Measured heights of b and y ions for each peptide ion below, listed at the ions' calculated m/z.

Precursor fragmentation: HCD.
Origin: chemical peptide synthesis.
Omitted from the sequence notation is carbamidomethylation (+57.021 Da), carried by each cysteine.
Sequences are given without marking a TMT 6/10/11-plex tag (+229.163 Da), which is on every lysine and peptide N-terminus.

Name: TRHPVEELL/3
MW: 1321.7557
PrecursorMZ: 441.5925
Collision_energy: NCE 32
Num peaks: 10
132.102 180 y1
245.186 20 y2
312.693 30 b3 2+
410.753 80 b5 2+
475.274 280 b6 2+
487.319 20 b2
539.796 999 b7 2+
596.338 170 b8 2+
624.378 10 b3
1078.584 30 b7

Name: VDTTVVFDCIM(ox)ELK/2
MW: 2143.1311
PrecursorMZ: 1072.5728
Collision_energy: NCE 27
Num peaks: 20
329.239 370 b1
376.276 769 y1
444.266 999 b2
489.360 440 y2
545.313 200 b3
618.402 240 y3
646.361 340 b4
745.429 799 b5
765.438 210 y4
844.498 889 b6
991.566 400 b7
1038.552 629 y6
1106.593 699 b8
1153.579 300 y7
1266.624 80 b9
1300.648 440 y8
1379.708 120 b10
1399.716 310 y9
1655.786 80 b12
1700.880 150 y12

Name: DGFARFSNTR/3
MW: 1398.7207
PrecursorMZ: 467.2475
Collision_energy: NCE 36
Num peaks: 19
175.119 480 y1
276.167 90 y2
312.659 30 y5 2+
345.197 280 b1
388.716 260 b5 2+
390.210 130 y3
390.709 30 y6 2+
402.219 430 b2
426.228 60 y7 2+
462.250 60 b6 2+
477.242 519 y4
499.762 30 y8 2+
505.766 160 b7 2+
528.273 999 y9 2+
549.287 789 b3
562.788 390 b8 2+
613.312 220 b9 2+
620.324 250 b4
624.310 709 y5

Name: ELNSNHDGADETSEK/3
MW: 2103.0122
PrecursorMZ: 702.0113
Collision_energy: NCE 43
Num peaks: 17
359.213 529 b1
376.276 999 y1
462.740 280 b6 2+
472.297 420 b2
505.318 300 y2
520.254 599 b7 2+
548.765 330 b8 2+
586.340 559 b3
592.350 500 y3
641.797 190 b10 2+
673.372 569 b4
693.398 390 y4
787.415 979 b5
822.441 150 y5
937.468 210 y6
1065.526 150 y8
1180.553 140 y9

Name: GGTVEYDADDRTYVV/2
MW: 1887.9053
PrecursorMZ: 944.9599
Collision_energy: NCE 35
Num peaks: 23
217.155 40 y2
287.192 150 b1
344.213 90 b2
445.261 280 b3
544.329 290 b4
637.367 589 y5
673.372 470 b5
704.831 210 b11 2+
752.394 999 y6
755.355 70 b12 2+
836.435 200 b6
836.886 160 b13 2+
867.421 50 y7
886.420 130 b14 2+
938.458 599 y8
951.462 709 b7
1022.499 100 b8
1053.485 60 y9
1137.526 490 b9
1216.548 160 y10
1252.553 200 b10
1345.591 80 y11
1444.659 50 y12